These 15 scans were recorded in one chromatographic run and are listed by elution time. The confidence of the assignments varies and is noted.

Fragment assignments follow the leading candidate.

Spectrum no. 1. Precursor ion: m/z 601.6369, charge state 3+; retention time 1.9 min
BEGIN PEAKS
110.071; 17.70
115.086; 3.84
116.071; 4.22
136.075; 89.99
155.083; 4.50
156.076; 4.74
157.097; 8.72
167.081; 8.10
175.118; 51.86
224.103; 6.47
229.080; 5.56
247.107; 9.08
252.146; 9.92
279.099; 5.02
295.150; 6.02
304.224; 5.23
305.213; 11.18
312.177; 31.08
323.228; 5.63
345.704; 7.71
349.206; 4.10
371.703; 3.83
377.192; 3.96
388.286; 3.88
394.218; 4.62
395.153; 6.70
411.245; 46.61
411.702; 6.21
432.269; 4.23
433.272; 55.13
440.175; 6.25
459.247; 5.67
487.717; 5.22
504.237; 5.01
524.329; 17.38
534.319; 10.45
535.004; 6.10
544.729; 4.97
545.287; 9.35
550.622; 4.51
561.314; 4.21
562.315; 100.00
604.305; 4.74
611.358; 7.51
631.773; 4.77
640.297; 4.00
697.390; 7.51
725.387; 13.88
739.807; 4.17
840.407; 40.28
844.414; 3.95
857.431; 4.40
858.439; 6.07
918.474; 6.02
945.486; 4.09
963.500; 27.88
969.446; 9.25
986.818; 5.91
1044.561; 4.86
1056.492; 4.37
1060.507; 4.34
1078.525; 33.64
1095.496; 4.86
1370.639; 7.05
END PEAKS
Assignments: immonium H at 110.071, immonium Y at 136.075, int(GP) at 155.083, int(PS[-18.0106]) at 167.081, y1 at 175.118, int(GPS[-18.0106]) at 224.103, int(YD) at 279.099, y2-NH3 at 295.150, tag ion at 305.213, y2 at 312.177, y6++ at 345.704, y3-NH3 at 394.218, y3 at 411.245, b1 at 433.272, y4 at 524.329, a2 at 534.319, b2-NH3 at 545.287, b2 at 562.315, a3 at 697.390, b4 at 840.407, y9-H2O at 945.486, y9 at 963.500, b5 at 969.446, y10-H2O at 1060.507, y10 at 1078.525, b7-H2O at 1095.496, y12 at 1370.639
Top candidate: [+304.2071]-QEYDESGPS[-18.0106]IVHR, 40% or [+304.2071]-QEYDES[-18.0106]GPSIVHR, 35% or other, 25%
Localization is not certain.

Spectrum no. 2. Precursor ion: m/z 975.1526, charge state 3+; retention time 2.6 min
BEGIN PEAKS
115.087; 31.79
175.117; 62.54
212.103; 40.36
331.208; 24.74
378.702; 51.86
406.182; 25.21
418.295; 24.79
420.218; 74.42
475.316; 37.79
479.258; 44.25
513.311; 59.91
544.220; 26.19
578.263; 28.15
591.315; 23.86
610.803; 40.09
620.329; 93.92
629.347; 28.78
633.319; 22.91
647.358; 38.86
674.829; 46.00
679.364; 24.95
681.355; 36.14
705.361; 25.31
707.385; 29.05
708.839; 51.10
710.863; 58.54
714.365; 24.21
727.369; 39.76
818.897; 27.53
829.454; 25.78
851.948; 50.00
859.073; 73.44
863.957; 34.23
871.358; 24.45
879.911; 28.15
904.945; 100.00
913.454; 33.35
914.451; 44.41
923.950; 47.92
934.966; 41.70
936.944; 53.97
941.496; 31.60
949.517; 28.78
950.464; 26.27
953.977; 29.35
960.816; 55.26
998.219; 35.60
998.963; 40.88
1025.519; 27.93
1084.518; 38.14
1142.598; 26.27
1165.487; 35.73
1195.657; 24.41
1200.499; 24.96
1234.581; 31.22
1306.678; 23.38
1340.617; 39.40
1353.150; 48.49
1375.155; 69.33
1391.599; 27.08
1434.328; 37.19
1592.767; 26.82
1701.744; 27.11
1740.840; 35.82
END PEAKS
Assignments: y1 at 175.117, y3 at 331.208, b4++ at 378.702, b5-H2O++ at 420.218, b2 at 513.311, b7 at 1142.598
Top candidate: [+304.2071]-AHQDTQ[+0.9840]RRTSMGGTQQQFVEGVR as its M+1 isotope, 30% or [+304.2071]-AHQDTQRRTSMGGTQQ[+0.9840]QFVEGVR as its M+1 isotope, 5% or [+304.2071]-AHQDTQRRTSMGGTQQQ[+0.9840]FVEGVR as its M+1 isotope, 5% or [+304.2071]-AHQDTQRRTSMGGTQ[+0.9840]QQFVEGVR as its M+1 isotope, 5% or other, 55%

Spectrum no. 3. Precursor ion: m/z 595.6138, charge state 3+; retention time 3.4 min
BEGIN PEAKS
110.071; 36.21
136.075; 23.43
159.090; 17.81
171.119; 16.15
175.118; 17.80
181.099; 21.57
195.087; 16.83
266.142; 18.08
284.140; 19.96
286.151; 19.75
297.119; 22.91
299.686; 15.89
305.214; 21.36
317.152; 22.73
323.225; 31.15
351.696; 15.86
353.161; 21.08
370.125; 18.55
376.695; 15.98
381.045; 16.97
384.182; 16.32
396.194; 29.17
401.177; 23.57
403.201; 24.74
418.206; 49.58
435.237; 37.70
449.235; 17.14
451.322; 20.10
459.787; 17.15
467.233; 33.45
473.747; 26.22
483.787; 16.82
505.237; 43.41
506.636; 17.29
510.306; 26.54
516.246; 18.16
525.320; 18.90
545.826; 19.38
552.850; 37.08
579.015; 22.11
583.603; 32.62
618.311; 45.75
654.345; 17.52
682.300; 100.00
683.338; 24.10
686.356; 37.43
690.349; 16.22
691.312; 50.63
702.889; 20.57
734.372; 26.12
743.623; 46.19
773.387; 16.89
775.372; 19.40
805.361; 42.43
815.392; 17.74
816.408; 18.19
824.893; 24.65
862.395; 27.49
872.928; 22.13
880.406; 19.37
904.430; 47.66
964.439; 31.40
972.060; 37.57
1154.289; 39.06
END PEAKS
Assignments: immonium W at 159.090, y1 at 175.118, y2-H2O at 286.151, tag ion at 305.214, y3-NH3 at 401.177, y3 at 418.206, y4 at 505.237, b3 at 682.300, y5 at 691.312, y6 at 805.361, b5-CH4SO at 816.408, b5-H2O at 862.395, b5 at 880.406, y7 at 904.430
Top candidate: [+304.2071]-M[+15.9949]DDPTVNWSNER as its M+1 isotope, 99%

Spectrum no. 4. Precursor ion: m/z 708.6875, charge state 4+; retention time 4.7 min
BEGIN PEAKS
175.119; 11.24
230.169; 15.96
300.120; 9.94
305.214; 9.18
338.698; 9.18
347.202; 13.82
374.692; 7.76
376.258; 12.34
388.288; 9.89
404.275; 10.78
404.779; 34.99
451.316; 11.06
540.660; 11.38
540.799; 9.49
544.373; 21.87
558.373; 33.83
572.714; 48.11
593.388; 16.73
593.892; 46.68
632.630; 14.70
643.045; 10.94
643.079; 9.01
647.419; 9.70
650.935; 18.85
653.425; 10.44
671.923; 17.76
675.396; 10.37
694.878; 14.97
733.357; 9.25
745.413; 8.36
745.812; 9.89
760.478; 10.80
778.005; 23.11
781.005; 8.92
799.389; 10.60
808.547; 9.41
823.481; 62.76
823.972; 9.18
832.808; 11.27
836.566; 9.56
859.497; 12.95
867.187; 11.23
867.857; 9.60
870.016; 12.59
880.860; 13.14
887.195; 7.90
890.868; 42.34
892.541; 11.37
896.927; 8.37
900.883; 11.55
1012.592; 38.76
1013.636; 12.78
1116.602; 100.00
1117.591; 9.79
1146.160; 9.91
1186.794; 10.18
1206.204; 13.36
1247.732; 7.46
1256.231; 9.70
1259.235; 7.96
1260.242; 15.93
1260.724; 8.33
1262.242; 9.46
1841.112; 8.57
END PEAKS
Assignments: y1 at 175.119, tag ion at 305.214, y3 at 347.202, b2++ at 404.779, b5++ at 558.373, b8+++ at 572.714, b6++ at 593.892, y17+++ at 643.045, y18+++ at 675.396, b2 at 808.547, y14++ at 823.481, y18++ at 1012.592, y12 at 1116.602
Top candidate: [+304.2071]-AK[+304.2071]PPLAPK[+304.2071]PGTTVASGVTAR, 90%

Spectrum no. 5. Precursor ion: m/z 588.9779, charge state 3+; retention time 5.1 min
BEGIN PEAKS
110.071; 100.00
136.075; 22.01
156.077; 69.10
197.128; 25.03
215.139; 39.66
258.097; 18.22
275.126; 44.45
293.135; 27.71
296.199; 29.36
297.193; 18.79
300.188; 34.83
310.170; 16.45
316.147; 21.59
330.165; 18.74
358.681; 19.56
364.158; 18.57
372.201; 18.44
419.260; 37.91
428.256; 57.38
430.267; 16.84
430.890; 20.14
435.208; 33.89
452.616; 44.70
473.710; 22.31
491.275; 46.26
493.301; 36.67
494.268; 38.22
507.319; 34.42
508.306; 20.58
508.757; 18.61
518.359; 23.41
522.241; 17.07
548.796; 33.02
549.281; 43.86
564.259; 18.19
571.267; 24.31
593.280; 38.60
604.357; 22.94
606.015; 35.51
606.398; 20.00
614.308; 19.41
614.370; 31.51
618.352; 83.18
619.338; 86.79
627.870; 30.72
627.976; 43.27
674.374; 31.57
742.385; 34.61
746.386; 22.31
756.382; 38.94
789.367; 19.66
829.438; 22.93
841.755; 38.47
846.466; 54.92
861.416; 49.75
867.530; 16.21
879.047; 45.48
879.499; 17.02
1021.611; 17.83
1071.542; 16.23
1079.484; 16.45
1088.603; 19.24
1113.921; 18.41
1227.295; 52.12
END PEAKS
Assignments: immonium H at 110.071, y1 at 156.077, y2-H2O at 275.126, y2 at 293.135, y6-H2O++ at 330.165, y4 at 435.208, b2 at 491.275, y5 at 564.259, b3 at 619.338, b5-NH3 at 829.438, b5 at 846.466, b7 at 1088.603
Top candidate: [+304.2071]-N[+0.9840]AQLNIELEAAHH, 35% or [+304.2071]-NAQ[+0.9840]LNIELEAAHH, 25% or [+304.2071]-NAQLN[+0.9840]IELEAAHH, 20% or other, 20%
Localization is not certain.

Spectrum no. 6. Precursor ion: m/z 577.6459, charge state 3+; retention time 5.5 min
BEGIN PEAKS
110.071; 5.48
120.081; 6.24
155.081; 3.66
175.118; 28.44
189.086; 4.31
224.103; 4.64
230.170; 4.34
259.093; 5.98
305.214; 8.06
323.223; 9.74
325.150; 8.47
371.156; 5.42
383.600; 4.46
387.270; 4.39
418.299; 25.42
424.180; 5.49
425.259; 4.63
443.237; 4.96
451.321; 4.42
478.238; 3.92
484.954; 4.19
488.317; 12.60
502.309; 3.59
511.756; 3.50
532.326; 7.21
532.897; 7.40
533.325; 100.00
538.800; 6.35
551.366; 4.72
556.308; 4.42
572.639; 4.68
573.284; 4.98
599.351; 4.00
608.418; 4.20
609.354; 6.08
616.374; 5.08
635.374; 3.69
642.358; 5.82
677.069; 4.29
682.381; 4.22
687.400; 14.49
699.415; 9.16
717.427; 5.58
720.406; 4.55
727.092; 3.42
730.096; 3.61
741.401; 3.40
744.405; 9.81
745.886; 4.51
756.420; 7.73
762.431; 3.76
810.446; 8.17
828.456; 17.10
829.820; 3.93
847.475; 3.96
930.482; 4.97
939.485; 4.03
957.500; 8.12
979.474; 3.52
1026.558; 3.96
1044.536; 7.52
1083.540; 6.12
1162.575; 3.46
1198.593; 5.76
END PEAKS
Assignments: int(PG) at 155.081, y1 at 175.118, int(EE) at 259.093, tag ion at 305.214, int(PGSE) at 371.156, y3 at 387.270, b1 at 418.299, y4 at 488.317, b2 at 533.325, y5-NH3 at 599.351, y5 at 616.374, y6-NH3 at 682.381, b4 at 687.400, y6 at 699.415, b5-H2O at 756.420, y7-H2O at 810.446, y7 at 828.456, y8-H2O at 939.485, y8 at 957.500, y9 at 1044.536, y10-H2O at 1083.540, y11 at 1198.593
Top candidate: [+304.2071]-LDPGSEET[-18.0106]QTLVR, 70% or [+304.2071]-LDPGSEE[-18.0106]TQTLVR, 20%
Localization is not certain.

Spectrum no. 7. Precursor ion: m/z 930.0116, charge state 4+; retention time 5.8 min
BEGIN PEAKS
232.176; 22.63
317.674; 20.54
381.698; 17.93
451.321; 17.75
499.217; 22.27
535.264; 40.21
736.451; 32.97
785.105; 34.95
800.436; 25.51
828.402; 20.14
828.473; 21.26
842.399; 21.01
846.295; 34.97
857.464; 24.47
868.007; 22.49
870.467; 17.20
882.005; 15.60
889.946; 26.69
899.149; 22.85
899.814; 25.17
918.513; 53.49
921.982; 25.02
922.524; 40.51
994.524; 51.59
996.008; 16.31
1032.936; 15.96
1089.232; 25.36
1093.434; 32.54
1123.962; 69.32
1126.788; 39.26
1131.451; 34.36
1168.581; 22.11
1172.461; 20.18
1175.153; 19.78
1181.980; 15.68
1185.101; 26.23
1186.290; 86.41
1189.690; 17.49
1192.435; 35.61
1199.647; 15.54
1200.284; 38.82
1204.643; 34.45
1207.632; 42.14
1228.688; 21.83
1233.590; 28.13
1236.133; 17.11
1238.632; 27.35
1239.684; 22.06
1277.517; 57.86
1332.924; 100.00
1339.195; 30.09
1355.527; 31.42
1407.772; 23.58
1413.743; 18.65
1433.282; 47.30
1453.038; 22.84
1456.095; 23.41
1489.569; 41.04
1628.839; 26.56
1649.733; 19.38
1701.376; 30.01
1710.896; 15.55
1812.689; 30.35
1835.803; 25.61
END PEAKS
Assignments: y1 at 451.321, b2 at 535.264, y4 at 736.451, y15+++ at 828.473, b17+++ at 899.149, y6 at 922.524, b23+++ at 1089.232, y9 at 1189.690, b14++ at 1199.647, b9 at 1233.590, b17-H2O++ at 1339.195, b19++ at 1433.282
Top candidate: [+304.2071]-DDVQAAEAEANK[+304.2071]K[+304.2071]DEAPVADGVEK[+304.2071] as its M+1 isotope, 45% or other, 55%

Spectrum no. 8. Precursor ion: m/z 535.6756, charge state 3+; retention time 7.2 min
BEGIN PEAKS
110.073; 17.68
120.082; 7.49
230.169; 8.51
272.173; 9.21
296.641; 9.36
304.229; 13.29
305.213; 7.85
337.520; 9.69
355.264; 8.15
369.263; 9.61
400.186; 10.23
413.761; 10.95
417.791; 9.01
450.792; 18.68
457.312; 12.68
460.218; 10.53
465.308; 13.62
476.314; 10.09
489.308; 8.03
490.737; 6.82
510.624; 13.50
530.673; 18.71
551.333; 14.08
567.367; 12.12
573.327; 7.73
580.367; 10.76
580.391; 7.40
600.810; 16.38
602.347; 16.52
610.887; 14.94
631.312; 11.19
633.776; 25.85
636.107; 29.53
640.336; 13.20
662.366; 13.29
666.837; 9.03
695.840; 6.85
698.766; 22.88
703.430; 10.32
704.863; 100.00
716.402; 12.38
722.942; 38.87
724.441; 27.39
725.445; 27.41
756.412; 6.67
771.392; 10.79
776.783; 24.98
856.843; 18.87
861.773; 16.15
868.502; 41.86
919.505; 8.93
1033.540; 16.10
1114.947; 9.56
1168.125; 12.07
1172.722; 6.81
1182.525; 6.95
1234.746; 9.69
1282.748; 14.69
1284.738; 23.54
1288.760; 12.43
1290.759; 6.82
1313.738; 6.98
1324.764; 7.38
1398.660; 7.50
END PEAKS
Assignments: y2 at 272.173, tag ion at 305.213, b1++ at 369.263, b2++ at 417.791, b4++ at 567.367, b5++ at 610.887, y7 at 868.502
Top candidate: [+304.2071]-K[+304.2071]PWISLPR, 60% or other, 40%

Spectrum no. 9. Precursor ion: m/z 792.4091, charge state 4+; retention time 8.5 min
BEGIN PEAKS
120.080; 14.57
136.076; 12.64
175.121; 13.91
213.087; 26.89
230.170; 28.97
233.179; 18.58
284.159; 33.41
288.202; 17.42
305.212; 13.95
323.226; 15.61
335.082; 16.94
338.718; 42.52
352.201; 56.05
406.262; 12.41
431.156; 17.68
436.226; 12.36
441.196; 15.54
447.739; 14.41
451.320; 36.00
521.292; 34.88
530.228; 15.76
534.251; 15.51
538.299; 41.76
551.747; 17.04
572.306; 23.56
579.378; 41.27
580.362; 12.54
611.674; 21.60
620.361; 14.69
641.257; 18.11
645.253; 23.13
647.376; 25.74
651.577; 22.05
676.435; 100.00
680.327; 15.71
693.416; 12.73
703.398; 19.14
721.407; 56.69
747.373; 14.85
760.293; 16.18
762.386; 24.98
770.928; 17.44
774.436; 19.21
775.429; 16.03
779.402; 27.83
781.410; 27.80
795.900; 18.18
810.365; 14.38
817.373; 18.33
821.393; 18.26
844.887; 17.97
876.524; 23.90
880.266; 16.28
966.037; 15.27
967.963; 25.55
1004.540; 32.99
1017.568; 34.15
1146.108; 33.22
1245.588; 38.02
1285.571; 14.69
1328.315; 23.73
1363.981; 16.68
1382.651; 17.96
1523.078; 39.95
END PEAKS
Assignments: y4++ at 338.718, b1 at 406.262, int(PDVE) at 441.196, y1 at 451.320, b2 at 521.292, int(P[+15.9949]GMEV) at 530.228, y3 at 579.378, b3 at 620.361, int(P[+15.9949]GMEVD) at 645.253, y4 at 676.435, a4 at 693.416, b4-H2O at 703.398, b4 at 721.407, b5-H2O at 774.436, y6 at 876.524, b7 at 1004.540
Top candidate: [+304.2071]-TDVTAPDVEVSQP[+15.9949]GMEVDVEAPGAK[+304.2071] as its M+1 isotope, 70% or [+304.2071]-TDVTAPDVEVSQPGM[+15.9949]EVDVEAPGAK[+304.2071] as its M+1 isotope, 15%
Localization is not certain.

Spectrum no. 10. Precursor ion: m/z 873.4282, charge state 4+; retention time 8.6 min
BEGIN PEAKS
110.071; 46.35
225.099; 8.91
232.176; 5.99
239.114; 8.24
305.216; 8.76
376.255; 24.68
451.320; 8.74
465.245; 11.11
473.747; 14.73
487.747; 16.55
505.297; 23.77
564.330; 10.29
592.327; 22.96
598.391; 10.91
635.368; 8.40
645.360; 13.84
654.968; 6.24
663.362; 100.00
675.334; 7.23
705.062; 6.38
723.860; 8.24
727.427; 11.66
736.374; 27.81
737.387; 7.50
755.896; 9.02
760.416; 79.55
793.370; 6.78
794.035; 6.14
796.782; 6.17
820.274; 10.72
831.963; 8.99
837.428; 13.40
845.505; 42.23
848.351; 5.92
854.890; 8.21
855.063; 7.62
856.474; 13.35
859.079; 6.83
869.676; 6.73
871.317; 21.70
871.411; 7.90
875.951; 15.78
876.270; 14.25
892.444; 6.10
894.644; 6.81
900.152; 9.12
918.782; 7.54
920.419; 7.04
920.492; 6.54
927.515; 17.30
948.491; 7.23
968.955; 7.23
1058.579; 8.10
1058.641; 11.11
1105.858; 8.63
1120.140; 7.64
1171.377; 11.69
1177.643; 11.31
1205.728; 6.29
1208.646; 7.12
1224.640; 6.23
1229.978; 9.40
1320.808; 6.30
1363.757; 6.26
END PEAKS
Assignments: immonium H at 110.071, tag ion at 305.216, y1 at 451.320, b7++ at 487.747, b3 at 564.330, y2 at 598.391, y3 at 727.427, b5 at 736.374, y10++ at 755.896, b6 at 837.428, y4 at 856.474, y5 at 927.515, y7 at 1177.643, y9 at 1363.757
Top candidate: [+304.2071]-STAGDTHLGGEDFDN[+0.9840]RM[+15.9949]VSHLAEEFK[+304.2071] as its M+2 isotope, 85% or other, 15%

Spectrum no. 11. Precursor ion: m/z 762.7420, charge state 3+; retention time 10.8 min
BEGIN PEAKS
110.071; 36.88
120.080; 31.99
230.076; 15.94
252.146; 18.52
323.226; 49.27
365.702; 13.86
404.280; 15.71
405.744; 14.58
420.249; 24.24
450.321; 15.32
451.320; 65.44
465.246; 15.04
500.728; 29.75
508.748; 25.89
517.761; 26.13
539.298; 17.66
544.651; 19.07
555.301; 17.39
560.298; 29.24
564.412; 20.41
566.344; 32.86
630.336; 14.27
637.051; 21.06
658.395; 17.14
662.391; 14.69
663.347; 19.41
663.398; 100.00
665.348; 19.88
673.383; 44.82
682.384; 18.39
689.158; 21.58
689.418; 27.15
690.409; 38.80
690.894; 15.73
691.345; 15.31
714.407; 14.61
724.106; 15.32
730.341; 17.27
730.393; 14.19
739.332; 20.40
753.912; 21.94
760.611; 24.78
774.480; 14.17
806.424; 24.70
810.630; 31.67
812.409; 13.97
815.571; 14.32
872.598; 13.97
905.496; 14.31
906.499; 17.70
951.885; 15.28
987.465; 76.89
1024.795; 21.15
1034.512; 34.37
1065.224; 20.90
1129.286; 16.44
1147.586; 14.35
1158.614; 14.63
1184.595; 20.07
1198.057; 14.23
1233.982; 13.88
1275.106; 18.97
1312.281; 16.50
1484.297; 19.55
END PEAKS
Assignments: immonium F at 120.080, y4++ at 405.744, b1 at 420.249, y1 at 451.320, b6-H2O++ at 508.748, b6++ at 517.761, b2-NH3 at 560.298, y2 at 566.344, y3 at 663.398, b9-H2O++ at 665.348, b3-NH3 at 673.383, b3 at 690.409, b11++ at 812.409, b6 at 1034.512, b7 at 1147.586
Top candidate: [+304.2071]-DR[+0.9840]INDDLISEFPDK[+304.2071], 90%

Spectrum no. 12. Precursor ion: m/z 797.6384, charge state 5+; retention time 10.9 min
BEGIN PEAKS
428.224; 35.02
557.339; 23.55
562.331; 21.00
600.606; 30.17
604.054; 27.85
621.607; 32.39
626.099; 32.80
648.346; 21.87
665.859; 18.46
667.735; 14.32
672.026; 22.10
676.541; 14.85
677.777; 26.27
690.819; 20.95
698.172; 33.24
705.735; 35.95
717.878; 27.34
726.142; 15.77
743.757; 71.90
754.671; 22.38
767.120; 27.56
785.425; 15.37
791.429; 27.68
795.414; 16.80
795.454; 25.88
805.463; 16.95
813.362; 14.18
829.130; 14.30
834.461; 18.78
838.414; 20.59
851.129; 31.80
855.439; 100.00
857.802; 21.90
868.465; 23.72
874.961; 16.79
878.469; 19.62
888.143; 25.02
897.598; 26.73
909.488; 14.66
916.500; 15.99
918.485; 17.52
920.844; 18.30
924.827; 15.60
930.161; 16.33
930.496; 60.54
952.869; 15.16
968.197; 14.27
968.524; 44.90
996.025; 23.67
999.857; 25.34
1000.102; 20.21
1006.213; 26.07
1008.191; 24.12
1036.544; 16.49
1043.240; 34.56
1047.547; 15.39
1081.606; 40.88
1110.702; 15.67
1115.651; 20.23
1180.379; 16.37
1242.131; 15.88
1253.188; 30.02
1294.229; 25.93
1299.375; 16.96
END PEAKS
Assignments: y7++ at 428.224, b7-H2O++ at 562.331, y7-NH3 at 838.414, y7 at 855.439, b19+++ at 930.161, b19+++ iso1 at 930.496, y8 at 968.524, b12++ at 1000.102, b22+++ at 1043.240, y9 at 1081.606
Top candidate: [+304.2071]-IIC[+57.0215]ILSHPIK[+304.2071]NTNDANSC[+57.0215]QIIIPQNQVNR as its M+2 isotope, 75% or other, 25%

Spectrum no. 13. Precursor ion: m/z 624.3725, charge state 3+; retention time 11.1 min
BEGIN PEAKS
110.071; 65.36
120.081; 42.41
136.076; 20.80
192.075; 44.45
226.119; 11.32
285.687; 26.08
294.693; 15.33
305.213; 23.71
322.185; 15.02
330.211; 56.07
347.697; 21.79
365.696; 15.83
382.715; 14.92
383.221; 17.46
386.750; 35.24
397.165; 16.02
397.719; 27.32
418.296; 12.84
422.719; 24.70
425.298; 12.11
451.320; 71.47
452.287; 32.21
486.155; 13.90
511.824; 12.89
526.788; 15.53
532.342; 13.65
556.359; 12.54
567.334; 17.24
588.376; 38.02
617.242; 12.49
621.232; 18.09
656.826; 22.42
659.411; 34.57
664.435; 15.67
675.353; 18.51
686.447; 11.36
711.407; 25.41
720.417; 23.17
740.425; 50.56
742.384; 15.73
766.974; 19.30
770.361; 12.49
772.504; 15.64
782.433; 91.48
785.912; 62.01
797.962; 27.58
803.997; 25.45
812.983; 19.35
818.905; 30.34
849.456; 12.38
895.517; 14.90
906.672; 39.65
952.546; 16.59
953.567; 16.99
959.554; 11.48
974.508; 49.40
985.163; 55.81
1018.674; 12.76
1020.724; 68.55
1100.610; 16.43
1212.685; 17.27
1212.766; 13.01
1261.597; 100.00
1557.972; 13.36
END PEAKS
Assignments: immonium H at 110.071, immonium F at 120.081, y2++ at 294.693, tag ion at 305.213, int(LAH) at 322.185, y3++ at 330.211, y4++ at 386.750, y1 at 451.320, b1 at 452.287, y2 at 588.376, y3 at 659.411, b4 at 711.407, y4 at 772.504, b5 at 782.433, b6 at 895.517, b7 at 952.546, y6-NH3 at 959.554, b9 at 1212.685
Top candidate: [+304.2071]-FSATALGFLAHK[+304.2071], 99%

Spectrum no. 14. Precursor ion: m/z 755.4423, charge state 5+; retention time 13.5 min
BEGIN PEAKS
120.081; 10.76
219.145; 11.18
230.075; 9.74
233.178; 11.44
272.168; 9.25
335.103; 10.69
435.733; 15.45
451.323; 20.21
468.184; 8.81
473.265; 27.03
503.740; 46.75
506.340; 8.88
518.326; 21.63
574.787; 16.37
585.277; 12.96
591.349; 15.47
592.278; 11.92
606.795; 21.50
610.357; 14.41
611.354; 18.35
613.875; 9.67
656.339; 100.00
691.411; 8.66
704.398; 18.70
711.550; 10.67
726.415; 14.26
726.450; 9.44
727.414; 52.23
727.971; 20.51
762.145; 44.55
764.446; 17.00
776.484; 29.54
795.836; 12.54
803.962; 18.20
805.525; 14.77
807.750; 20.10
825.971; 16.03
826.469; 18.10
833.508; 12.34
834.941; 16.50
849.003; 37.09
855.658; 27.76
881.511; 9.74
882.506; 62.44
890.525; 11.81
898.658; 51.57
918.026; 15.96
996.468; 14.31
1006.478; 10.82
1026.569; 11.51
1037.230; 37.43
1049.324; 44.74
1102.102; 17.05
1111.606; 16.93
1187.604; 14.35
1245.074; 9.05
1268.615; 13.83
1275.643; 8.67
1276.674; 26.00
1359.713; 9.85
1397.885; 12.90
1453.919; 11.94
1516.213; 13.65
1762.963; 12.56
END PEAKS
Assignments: immonium F at 120.081, b6++ at 613.875, b9++ at 776.484, y4 at 805.525, y12++ at 825.971, y12++ iso1 at 826.469, b10++ at 833.508, b11-H2O++ at 881.511, y13++ at 882.506, b11++ at 890.525, y14++ at 918.026, y18-H2O++ at 1102.102
Top candidate: [+304.2071]-K[+304.2071]FGGIDILVNNASAISLTNTLDTPTK[+304.2071]R as its M+1 isotope, 85% or other, 15%

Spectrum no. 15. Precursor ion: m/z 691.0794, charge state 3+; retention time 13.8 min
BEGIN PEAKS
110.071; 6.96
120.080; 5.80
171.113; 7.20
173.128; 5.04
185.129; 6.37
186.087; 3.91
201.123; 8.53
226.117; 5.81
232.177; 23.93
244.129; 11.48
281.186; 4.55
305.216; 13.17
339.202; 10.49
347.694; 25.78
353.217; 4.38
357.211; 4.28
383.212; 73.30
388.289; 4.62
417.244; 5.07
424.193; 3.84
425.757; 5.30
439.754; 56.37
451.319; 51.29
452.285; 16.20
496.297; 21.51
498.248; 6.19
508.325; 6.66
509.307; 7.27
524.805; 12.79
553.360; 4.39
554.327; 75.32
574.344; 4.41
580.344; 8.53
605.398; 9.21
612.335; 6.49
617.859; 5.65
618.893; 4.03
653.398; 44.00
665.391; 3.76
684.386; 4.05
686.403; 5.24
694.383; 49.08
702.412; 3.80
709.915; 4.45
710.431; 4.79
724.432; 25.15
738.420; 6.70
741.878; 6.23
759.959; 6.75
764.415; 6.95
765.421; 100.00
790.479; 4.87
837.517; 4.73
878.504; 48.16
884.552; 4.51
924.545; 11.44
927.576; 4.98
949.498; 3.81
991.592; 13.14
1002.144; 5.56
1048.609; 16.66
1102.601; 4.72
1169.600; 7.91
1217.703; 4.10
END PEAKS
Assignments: immonium F at 120.080, int(LG) at 171.113, int(SL-CO) at 173.128, int(AI) at 185.129, int(AN) at 186.087, int(SL) at 201.123, int(GVS-H2O) at 226.117, int(GVS) at 244.129, tag ion at 305.216, int(LGVS) at 357.211, y1 at 451.319, b1 at 452.285, b2 at 509.307, y2 at 554.327, b3 at 580.344, y3 at 653.398, b4 at 694.383, y4 at 724.432, b5 at 765.421, y5 at 837.517, b6 at 878.504, y6 at 924.545, b7 at 991.592, b8 at 1048.609
Top candidate: [+304.2071]-FGANAILGVSLAVCK[+304.2071], 99%

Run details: The origin of the sample is Homo sapiens. Post-mortem spinal cord tissue from C9orf72 ALS patients treated with the antisense oligonucleotide BIIB078, untreated C9orf72 ALS cases and controls was profiled by global proteomics to assess target engagement and proteome changes. Samples were TMT-multiplexed in two batches, each fractionated offline by high-pH reversed-phase chromatography. Sample details: run type: fraction series; material: spinal cord tissue; extract: high-pH reversed-phase peptide fraction; fraction: 49. The proteins were cleaved with trypsin. MS2 spectra: HCD, acquired on Orbitrap Astral.